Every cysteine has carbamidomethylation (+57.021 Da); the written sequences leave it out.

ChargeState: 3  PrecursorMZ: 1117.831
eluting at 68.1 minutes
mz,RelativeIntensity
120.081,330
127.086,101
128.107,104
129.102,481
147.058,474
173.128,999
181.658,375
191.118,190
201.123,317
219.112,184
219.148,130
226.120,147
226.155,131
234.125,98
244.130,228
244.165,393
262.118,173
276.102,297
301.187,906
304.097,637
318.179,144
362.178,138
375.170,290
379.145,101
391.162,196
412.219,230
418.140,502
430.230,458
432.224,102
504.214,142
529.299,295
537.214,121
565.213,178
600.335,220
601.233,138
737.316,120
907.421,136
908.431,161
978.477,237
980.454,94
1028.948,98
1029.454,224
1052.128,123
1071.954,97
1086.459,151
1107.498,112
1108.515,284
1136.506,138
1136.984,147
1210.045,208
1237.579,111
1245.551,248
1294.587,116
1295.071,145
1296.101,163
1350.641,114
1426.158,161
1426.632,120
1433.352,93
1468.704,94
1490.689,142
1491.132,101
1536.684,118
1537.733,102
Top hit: [Carbamyl]-TVMENFVAFVDKCCAADDKEACFAVEGPK, speculative
Observed mass: 3350.471 Da
Explained peaks: 244.17 y2 | 301.19 y3 | 430.23 y4 | 529.30 y5 | 600.34 y6 | 978.48 y9 | 1350.64 y12 | 244.13 b2 | 375.17 b3 | 504.21 b4 | 129.10 y1-H2O | 226.16 y2-H2O | 412.22 y4-H2O | 226.12 b2-H2O | 601.23 b5-NH3 | 318.18 int(FVA) | 379.15 int(ACF) | 391.16 int(ENF) | 418.14 int(CAAD) | 432.22 int(NFVA) | 120.08 imm. F

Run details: The sample comes from Mus musculus. Sample conditions: material: keratinocytes; genotype: Cre-inducible TurboID-MAP3K1 transgenic. Protease used: trypsin. Instrument: Orbitrap Eclipse (fragmentation by HCD).